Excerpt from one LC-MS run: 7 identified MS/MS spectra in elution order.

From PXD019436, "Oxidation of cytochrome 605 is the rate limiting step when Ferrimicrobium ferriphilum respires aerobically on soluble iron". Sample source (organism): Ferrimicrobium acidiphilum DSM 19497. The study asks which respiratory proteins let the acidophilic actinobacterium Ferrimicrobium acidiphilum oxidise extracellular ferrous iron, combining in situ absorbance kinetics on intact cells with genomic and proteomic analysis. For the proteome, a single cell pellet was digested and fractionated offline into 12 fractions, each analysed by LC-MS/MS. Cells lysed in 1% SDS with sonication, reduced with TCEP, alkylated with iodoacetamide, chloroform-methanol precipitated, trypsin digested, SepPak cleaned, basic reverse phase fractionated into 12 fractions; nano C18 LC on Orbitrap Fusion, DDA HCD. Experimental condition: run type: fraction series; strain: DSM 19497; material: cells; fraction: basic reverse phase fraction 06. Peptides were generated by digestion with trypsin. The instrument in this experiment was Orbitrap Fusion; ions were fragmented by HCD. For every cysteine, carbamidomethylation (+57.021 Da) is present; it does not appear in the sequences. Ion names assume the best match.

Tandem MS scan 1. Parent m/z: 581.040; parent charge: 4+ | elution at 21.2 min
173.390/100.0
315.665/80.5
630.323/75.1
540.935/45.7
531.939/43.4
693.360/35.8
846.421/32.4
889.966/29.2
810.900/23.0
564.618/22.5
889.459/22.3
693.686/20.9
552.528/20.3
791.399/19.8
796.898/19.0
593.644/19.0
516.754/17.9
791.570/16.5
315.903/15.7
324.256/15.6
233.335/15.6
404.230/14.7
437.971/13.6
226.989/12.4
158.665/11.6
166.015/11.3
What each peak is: 404.23 y4+; 630.32 y6+; 315.67 y6++; 516.75 y10++; 791.40 y15++; 889.46 y17++; 693.36 y20+++; 810.90 b15++; 540.94 b15+++; 846.42 b16++; 564.62 b16+++; 889.97 y17++ isotope
Likeliest peptide: DQDGKPVDALHIHGHAPEAASR
Assignment confidence: probable, 90%
Protein: Phosphoribulokinase (prk, A0A0D8FVP7) | Order not fixed by the main ion series: D1-Q2, D3-K5, P6-V7, D8-I12, H13-H15, P17-E18, A19-R22

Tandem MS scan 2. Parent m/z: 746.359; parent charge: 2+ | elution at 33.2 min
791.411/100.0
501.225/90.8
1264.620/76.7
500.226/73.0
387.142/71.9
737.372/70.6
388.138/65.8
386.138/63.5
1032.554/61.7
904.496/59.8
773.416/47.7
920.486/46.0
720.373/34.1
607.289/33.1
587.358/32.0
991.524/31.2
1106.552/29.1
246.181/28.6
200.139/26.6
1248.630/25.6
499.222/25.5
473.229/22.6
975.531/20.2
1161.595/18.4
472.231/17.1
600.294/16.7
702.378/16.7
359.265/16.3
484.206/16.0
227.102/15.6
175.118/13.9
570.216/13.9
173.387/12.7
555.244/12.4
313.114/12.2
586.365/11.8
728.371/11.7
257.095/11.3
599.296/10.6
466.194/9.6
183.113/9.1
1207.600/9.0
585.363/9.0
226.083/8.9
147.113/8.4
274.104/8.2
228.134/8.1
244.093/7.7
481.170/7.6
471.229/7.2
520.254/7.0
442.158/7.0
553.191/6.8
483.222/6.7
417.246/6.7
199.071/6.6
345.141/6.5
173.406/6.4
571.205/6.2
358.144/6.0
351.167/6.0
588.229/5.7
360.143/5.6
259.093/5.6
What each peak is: 175.12 y1+; 520.25 y4+; 607.29 y5+; 720.37 y6+; 791.41 y7+; 904.50 y8+; 975.53 y9+; 1032.55 y10+; 1161.60 y11+; 1248.63 y12+; 244.09 b2+; 588.23 b6+; 226.08 b2-H2O+; 313.11 b3-H2O+; 442.16 b4-H2O+; 570.22 b6-H2O+; 571.21 b6-NH3+; 274.10 internal SEG; 345.14 internal SEGA
Likeliest peptide: ENSEGAIALSMVDR
Assignment confidence: confident, 99%
Protein: Elongation factor Ts (tsf, A0A0D8FVW0) | Order not fixed by the main ion series: E1-N2, M11-D13

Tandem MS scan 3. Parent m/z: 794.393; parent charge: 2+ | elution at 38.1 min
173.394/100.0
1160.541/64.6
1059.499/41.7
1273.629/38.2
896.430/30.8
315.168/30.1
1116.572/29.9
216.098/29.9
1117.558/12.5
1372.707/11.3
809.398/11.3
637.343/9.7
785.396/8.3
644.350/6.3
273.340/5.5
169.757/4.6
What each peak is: 637.34 y4+; 809.40 y6+; 896.43 y7+; 1059.50 y8+; 1160.54 y9+; 1273.63 y10+; 1372.71 y11+; 216.10 b2+; 315.17 b3+; 785.40 precursor-H2O++
Likeliest peptide: TNVLTYSGDLWYR
Assignment confidence: confident, 99%
Protein: 3-isopropylmalate dehydrogenase (leuB, A0A0D8FWL2) | Order not fixed by the main ion series: T1-N2, G8-D9, L10-R13

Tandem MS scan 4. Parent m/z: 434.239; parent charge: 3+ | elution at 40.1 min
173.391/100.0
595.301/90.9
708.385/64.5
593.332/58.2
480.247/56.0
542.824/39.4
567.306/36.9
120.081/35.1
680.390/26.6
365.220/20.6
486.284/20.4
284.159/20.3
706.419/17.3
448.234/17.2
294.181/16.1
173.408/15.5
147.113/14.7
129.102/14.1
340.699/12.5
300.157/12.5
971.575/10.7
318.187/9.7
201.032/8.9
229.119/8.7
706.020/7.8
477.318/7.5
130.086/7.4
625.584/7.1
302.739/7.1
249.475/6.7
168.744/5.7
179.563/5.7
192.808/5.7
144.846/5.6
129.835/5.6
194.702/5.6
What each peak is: 147.11 y1+; 294.18 y2+; 365.22 y3+; 480.25 y4+; 593.33 y5+; 706.42 y6+; 448.23 b4+; 595.30 b5+; 708.39 b6+; 129.10 y1-H2O+; 130.09 y1-NH3+; 567.31 a5+; 680.39 a6+; 229.12 internal LD; 300.16 internal LDA; 120.08 immonium F
Likeliest peptide: SRFGFLLDAFK
Assignment confidence: confident, 99%
Protein: Aspartate--tRNA(Asp/Asn) ligase (aspS, A0A0D8FR63) | Order not fixed by the main ion series: S1-G4

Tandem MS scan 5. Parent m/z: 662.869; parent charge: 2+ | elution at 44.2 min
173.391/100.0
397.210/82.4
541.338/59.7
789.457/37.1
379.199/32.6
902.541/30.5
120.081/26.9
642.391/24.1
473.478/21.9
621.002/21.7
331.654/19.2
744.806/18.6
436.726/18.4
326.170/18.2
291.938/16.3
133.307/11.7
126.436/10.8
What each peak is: 541.34 y5+; 642.39 y6+; 789.46 y7+; 902.54 y8+; 120.08 immonium F
Likeliest peptide: GAFFLFTPPLSK
Assignment confidence: probable, 90%
Protein: DUF4232 domain-containing protein (FEAC_09000, A0A0D8FWI2) | Order not fixed by the main ion series: G1-F4, P8-K12

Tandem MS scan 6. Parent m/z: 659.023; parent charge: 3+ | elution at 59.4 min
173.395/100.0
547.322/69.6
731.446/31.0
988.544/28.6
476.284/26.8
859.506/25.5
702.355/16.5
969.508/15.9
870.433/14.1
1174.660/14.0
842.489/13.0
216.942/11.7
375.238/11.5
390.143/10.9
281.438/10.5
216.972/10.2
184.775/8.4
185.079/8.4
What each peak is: 375.24 y3+; 476.28 y4+; 547.32 y5+; 731.45 y7+; 859.51 y8+; 988.54 y9+; 1174.66 y11+; 702.36 b7+; 842.49 y8-NH3+; 969.51 b10-H2O+
Likeliest peptide: AALSDMIVSVEQAIATISR
Assignment confidence: probable, 90%
Protein: Ureidoglycolate lyase (FEAC_17270, A0A0D8FT94) | Order not fixed by the main ion series: A1-I7, S9-V10, A13-I14, I17-R19

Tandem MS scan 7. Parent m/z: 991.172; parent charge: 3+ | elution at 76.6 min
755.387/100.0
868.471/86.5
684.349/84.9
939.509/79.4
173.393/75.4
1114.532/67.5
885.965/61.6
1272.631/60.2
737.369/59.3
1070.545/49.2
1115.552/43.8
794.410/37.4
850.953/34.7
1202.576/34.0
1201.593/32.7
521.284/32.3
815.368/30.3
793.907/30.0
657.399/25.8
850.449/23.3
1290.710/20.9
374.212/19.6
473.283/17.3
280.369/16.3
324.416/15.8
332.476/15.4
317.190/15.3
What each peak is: 317.19 y3+; 374.21 y4+; 521.28 y5+; 684.35 y6+; 755.39 y7+; 868.47 y8+; 939.51 y9+; 1070.55 y10+; 1201.59 y11+; 1272.63 y12+; 815.37 b7+; 1114.53 b9+; 657.40 internal PVYLLA
Likeliest peptide: QDWQSGIWLPVYLLAMMAIAYFGAAR
Assignment confidence: probable, 90%
Protein: Aspartate-proton symporter (yveA1, A0A0D8FWH4) | Order not fixed by the main ion series: Q1-I7, W8-L9, P10-L14, A24-R26